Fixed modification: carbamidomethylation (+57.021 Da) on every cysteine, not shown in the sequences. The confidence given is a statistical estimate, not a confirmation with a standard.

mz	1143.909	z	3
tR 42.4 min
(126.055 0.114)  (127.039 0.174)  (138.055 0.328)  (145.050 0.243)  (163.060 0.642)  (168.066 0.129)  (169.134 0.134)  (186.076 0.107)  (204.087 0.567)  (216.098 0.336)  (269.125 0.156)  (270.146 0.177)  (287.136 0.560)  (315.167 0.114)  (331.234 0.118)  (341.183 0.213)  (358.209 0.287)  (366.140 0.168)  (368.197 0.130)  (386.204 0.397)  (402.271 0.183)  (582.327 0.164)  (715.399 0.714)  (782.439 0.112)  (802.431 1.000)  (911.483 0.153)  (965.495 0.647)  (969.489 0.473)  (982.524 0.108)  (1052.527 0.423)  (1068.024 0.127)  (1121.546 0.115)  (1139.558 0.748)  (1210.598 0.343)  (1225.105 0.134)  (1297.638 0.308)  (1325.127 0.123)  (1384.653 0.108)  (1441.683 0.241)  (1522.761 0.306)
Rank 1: VSGAAPVSIEAGSAVGKTTSFAGSSASSYSPSEAALK
Match confidence: 0.90
Not ruled out: none found
PTMs: none; Chemical formula: C147H237N39O55; Theoretical neutral mass: 3428.6947 Da; Share of listed intensity explained: 65%; Protein's organism: Homo sapiens; Precursor neutral mass: 3428.705 Da; Residues whose order the peaks leave open: V1-A4, P6-V7, S8-I9, G12-A22, P31-E33, A35-K37
Ion assignments: 216.098 -> int(SGA), 287.136 -> int(SGAA), 315.167 -> b4+, 331.234 -> y3+, 358.209 -> a5+, 368.197 -> b5-H2O+, 386.204 -> b5+, 402.271 -> y4+, 582.327 -> b7+, 715.399 -> y7+, 782.439 -> b9+, 802.431 -> y8+, 911.483 -> b10+, 965.495 -> y9+, 982.524 -> b11+, 1052.527 -> y10+, 1121.546 -> y11-H2O+, 1139.558 -> y11+, 1210.598 -> y12+, 1297.638 -> y13+, 1384.653 -> y14+, 1441.683 -> y15+, 1522.761 -> y32++

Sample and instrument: Sampled organism(s): Homo sapiens. Digestion: trypsin. Tandem mass spectra were obtained by HCD.